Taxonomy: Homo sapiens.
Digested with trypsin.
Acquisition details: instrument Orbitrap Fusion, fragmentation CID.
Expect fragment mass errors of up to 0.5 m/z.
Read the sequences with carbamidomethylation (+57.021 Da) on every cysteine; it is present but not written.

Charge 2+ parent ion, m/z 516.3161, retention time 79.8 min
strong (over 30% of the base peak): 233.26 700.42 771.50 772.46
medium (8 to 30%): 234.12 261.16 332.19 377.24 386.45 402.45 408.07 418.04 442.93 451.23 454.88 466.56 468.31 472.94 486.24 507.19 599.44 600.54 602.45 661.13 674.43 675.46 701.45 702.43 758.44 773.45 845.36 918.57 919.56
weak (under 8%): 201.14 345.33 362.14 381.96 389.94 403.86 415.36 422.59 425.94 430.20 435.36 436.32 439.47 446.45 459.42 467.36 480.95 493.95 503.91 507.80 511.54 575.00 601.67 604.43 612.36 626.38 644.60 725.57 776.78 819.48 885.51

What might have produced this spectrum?
1. IFATLTRPL (high, 99%)

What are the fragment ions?
486.24 = y(4) | 599.44 = y(5) | 700.42 = y(6) | 771.50 = y(7) | 386.45 = y(7)^2 | 918.57 = y(8) | 261.16 = b(2) | 332.19 = b(3) | 402.45 = b(7)^2 | 468.31 = y(4)-H2O | 415.36 = b(4)-H2O | 233.26 = a(2) | 507.19 = prec-H2O^2 | 772.46 = y(7) iso1 | 919.56 = y(8) iso1